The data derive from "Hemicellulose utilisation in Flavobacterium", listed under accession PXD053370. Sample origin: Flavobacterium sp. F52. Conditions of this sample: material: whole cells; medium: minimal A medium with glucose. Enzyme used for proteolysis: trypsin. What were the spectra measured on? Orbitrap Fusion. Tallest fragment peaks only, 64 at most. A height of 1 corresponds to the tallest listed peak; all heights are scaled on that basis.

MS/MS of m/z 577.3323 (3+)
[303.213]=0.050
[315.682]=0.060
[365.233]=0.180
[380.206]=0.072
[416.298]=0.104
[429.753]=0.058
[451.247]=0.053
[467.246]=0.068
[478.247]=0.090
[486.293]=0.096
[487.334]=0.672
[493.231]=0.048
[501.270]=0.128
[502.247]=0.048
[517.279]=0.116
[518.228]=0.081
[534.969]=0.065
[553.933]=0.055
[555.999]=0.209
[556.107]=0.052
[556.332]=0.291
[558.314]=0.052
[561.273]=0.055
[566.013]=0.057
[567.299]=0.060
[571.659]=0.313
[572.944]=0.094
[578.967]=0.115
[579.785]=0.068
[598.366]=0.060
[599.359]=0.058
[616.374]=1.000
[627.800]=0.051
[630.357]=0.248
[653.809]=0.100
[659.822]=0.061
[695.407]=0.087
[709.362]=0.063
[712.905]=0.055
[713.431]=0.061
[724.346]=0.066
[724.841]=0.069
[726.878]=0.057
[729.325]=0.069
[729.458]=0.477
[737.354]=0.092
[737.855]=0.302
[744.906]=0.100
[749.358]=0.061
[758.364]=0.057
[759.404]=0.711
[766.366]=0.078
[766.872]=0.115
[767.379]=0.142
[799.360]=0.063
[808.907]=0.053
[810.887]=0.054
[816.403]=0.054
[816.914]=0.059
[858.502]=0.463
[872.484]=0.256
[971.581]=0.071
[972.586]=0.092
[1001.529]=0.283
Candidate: KIM[Oxidation]QIEIEIEAIKR [50%]; or KIM[Oxidation]QLEIEIEAIKR [50%]
The I/L forms fit the peaks equally well.
Observed mass: 1728.975 Da
Peak assignments (best match): 303.21: y2, 416.30: y3, 487.33: y4, 616.37: y5, 729.46: y6, 365.23: y6^2, 858.50: y7, 429.75: y7^2, 971.58: y8, 486.29: y8^2, 744.91: y12^2, 517.28: b4, 630.36: b5, 315.68: b5^2, 759.40: b6, 380.21: b6^2, 872.48: b7, 1001.53: b8, 501.27: b8^2, 598.37: y5-18, 712.91: y12-64^2, 695.41: b6-64, 556.00: p-64^3, 571.66: p-17^3, 518.23: int. M[Oxidation]QIE, 556.33: p-64^3 13C